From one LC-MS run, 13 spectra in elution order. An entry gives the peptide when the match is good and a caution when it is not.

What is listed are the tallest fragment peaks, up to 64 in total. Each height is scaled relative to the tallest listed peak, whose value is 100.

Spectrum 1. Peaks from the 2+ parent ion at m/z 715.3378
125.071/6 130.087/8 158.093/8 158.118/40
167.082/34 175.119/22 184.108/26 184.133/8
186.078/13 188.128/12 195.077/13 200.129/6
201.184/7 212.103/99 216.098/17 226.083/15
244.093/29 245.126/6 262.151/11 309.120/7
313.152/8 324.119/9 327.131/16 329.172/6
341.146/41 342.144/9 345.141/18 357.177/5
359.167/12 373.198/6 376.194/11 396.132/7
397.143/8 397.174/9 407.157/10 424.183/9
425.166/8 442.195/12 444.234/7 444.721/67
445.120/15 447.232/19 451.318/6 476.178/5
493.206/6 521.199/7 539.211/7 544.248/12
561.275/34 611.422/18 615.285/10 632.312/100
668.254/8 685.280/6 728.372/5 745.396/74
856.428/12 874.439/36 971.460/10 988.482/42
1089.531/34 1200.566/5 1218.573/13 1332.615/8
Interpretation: not identified

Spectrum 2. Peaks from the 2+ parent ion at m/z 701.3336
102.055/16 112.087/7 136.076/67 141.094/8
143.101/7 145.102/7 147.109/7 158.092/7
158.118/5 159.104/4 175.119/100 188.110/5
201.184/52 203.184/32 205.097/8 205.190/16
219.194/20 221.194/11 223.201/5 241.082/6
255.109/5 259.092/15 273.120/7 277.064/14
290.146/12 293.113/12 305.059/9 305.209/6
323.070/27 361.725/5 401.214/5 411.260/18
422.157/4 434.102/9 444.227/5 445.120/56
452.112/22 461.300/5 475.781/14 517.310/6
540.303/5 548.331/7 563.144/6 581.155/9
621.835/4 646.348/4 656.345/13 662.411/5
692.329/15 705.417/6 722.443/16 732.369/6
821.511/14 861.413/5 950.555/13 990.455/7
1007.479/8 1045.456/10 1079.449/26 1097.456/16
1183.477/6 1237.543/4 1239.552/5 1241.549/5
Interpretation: unassigned

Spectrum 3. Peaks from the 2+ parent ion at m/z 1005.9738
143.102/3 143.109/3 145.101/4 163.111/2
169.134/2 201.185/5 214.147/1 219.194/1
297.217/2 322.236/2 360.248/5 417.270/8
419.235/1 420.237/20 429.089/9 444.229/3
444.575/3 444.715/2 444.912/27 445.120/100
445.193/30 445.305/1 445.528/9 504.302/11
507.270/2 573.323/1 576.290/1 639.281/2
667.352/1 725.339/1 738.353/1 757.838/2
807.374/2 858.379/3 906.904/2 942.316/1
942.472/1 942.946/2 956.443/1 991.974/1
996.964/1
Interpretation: no confident match

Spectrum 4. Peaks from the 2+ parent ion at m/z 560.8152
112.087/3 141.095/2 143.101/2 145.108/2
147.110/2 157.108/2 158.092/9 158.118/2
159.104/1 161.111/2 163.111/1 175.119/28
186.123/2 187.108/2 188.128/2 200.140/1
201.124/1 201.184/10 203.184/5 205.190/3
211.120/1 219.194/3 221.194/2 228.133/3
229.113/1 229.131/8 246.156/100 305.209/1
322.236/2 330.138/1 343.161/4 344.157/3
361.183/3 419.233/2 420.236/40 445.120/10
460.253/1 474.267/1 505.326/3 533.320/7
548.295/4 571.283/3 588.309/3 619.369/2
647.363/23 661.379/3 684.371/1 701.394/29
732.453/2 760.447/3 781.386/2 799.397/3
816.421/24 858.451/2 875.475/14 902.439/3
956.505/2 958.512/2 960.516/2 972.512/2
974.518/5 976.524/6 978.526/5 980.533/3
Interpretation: (itraq8)-DLNIDAR (0.99)
Formula: C40[13C]7H81N14[15N]O16 | Precursor mass error: -2.9 ppm | Matched intensity: 70% | Cleavages seen: 6 of 6 | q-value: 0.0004 | Source protein: WD repeat-containing protein 81 (Wdr81, D4A929)
Identified fragments:
175.119 → y1 +R
246.156 → y2 +A
361.183 → y3 +D
474.267 → y4 +I
588.309 → y5 +N
701.394 → y6 +L
420.236 → b1 +(itraq8)-D
533.320 → b2 +L
647.363 → b3 +N
760.447 → b4 +I
875.475 → b5 +D
157.108 → y1-H2O
158.092 → y1-NH3
229.131 → y2-NH3
344.157 → y3-NH3
571.283 → y5-NH3
684.371 → y6-NH3
858.451 → b5-NH3
505.326 → a2
619.369 → a3
732.453 → a4
200.140 → int. LN-CO
201.124 → int. ID-CO
228.133 → int. LN
229.113 → int. ID
343.161 → int. NID
112.087 → imm. R-NH3
305.209 → intact tag

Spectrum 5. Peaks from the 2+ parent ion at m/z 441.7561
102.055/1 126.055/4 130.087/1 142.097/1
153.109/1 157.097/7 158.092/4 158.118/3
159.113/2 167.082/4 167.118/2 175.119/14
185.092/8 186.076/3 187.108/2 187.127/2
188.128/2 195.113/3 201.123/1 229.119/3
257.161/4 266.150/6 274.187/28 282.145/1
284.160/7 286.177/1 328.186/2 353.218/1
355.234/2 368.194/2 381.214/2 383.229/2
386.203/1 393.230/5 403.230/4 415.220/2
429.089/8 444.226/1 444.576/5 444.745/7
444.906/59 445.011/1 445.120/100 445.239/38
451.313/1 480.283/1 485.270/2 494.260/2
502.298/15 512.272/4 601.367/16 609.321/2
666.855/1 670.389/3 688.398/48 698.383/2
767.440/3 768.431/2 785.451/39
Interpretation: (ac)-ALPGLDVR (0.65)
Identified fragments:
175.119 → y1 +R
274.187 → y2 +V
502.298 → y4 +LD
381.214 → b4
609.321 → b6 +LD
158.092 → y1-NH3
257.161 → y2-NH3
485.270 → y4-NH3
353.218 → a4

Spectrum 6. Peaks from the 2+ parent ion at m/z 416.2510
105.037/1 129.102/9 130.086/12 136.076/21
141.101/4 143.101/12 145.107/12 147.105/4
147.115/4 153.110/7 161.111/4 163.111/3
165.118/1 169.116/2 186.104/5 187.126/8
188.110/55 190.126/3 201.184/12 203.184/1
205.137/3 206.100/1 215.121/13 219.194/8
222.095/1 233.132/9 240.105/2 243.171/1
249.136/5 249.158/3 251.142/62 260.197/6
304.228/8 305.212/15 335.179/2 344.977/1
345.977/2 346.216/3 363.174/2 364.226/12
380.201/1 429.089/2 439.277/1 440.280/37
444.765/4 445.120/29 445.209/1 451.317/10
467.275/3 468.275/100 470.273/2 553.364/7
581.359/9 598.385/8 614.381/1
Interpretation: no peptide assigned

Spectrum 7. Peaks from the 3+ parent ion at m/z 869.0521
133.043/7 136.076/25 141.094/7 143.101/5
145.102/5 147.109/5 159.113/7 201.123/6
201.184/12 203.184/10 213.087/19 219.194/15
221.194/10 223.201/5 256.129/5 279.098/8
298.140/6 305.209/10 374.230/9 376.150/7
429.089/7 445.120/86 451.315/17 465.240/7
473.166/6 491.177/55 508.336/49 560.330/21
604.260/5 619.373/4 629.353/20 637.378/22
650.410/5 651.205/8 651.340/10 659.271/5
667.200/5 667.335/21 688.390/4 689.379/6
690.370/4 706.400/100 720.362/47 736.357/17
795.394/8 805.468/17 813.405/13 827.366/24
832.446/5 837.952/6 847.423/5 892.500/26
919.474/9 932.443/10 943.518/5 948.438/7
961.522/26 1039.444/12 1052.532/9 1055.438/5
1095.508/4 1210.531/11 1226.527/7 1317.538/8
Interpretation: unassigned

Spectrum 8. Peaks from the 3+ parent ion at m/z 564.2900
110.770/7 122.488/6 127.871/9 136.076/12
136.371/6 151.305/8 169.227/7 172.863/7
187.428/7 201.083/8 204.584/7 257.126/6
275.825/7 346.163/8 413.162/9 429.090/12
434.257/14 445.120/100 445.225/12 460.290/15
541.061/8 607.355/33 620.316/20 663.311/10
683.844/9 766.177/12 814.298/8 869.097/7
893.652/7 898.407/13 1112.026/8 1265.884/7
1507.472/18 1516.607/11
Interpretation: no reliable match

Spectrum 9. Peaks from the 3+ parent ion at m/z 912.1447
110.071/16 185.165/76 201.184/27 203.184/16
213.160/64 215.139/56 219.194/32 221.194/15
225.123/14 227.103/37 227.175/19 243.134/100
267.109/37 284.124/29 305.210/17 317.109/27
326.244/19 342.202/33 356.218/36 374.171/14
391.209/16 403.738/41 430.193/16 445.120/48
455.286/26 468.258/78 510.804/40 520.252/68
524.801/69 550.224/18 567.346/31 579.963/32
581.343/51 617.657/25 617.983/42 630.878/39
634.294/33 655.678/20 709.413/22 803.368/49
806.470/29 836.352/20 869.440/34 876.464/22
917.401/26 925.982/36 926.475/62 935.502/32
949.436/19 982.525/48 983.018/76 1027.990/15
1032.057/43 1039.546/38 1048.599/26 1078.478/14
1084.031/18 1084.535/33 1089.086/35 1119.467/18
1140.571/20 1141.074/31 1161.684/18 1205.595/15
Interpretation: not identified

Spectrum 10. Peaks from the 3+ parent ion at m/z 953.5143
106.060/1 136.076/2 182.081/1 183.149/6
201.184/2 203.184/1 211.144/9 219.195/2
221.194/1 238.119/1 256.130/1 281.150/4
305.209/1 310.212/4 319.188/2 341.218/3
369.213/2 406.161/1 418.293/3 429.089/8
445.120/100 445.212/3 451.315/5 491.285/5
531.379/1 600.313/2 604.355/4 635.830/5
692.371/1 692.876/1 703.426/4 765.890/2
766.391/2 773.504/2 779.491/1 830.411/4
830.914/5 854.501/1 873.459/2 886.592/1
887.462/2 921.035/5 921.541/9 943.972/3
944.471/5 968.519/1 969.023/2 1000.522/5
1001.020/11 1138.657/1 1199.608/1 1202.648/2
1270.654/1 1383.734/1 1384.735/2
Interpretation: (itraq8)-EGIVQTEQIRSLSEAM(ox)SVEK(itraq8) (0.90)
Formula: C107[13C]14H208N32[15N]2O42S | Precursor mass error: -3.7 ppm | Matched intensity: 5% | Cleavages seen: 3 of 19 | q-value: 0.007 | Source protein: Parafibromin (Cdc73, F2Z3T0)
Identified fragments:
451.315 → y1 +K(itraq8)
604.355 → b3 +(itraq8)-EGI
703.426 → b4 +V
305.209 → intact tag

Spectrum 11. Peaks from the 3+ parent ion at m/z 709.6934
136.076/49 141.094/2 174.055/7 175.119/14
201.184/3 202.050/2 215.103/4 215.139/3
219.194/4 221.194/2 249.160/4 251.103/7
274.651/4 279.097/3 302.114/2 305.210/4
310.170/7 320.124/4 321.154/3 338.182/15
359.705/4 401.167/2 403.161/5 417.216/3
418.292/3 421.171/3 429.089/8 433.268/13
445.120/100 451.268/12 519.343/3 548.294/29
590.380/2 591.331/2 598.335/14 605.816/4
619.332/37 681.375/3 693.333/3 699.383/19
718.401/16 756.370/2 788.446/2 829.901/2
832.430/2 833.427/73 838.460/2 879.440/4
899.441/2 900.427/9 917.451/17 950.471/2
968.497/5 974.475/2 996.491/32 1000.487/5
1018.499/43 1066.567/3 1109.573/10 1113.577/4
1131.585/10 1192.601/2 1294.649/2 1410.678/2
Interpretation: none found

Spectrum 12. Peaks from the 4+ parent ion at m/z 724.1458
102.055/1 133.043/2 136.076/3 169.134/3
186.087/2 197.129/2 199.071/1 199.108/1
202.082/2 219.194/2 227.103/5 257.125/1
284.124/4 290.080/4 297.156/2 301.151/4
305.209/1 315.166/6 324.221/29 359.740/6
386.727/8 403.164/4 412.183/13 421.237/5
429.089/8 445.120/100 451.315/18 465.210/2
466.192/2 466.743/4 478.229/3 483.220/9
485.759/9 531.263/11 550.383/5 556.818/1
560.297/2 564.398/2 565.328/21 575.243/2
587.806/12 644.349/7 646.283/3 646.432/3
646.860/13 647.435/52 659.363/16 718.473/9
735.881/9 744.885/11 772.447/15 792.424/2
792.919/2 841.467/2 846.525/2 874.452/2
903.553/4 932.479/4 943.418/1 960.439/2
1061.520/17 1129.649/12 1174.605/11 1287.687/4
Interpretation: unassigned

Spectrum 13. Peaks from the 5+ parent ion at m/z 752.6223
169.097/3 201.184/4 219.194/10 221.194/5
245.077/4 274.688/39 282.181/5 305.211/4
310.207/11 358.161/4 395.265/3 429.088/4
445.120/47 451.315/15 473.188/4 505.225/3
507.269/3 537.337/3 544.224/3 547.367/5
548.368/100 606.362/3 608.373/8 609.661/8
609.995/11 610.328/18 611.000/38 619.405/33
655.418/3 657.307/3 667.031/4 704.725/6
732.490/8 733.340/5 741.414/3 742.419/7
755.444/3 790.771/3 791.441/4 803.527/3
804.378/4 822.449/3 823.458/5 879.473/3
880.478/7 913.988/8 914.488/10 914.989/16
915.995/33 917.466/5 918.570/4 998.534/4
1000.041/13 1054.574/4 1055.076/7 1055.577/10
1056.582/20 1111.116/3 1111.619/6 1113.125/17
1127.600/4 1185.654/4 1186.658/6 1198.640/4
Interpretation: none found

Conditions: Source species: Rattus rattus. Sample conditions: material: INS-1E insulinoma cells; strain: INS-1E. The proteins were cleaved with trypsin. Peptides were fragmented with HCD and the spectra were recorded on LTQ Orbitrap Velos.